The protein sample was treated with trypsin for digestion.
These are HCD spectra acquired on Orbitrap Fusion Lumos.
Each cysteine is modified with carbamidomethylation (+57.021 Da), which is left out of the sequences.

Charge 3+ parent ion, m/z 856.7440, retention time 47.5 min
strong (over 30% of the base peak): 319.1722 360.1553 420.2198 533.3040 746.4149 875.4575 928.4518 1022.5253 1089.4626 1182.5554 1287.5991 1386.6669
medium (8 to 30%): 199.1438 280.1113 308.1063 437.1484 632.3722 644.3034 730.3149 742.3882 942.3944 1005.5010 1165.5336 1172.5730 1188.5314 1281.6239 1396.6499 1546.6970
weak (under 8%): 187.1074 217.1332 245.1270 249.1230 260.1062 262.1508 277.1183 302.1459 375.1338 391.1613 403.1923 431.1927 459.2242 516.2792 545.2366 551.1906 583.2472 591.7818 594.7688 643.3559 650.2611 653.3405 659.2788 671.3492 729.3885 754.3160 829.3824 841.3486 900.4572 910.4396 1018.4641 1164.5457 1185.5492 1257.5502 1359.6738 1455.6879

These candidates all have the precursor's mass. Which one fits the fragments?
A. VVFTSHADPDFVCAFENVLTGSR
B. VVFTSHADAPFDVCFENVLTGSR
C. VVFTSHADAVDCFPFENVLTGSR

Candidate B: VVFTSHADAPFDVCFENVLTGSR.

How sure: 99%
Annotated peaks:
199.1438  b2
245.1270  y2-NH3
249.1230  int(FT)
260.1062  int(VC)
262.1508  y2
277.1183  int(FE)
280.1113  int(CF-CO)
302.1459  y3-NH3
308.1063  int(CF)
319.1722  y3
360.1553  int(PFD)
375.1338  int(DVC)
391.1613  int(FEN)
403.1923  y4-NH3
420.2198  y4
431.1927  int(DAPF)
437.1484  int(CFE)
459.2242  int(PFDV)
516.2792  b5-H2O
533.3040  y5
551.1906  int(CFEN)
591.7818  y10²⁺
632.3722  y6
643.3559  a6
644.3034  b12²⁺
653.3405  b6-H2O
671.3492  b6
729.3885  y7-NH3
742.3882  b7
746.4149  y7
875.4575  y8
900.4572  a9
910.4396  b9-H2O
928.4518  b9
1005.5010  y9-NH3
1018.4641  b18²⁺
1022.5253  y9
1164.5457  y10-H2O
1165.5336  y10-NH3
1172.5730  b11
1182.5554  y10
1185.5492  y21²⁺
1281.6239  y11
1287.5991  b12
1386.6669  b13
1396.6499  y12
1546.6970  b14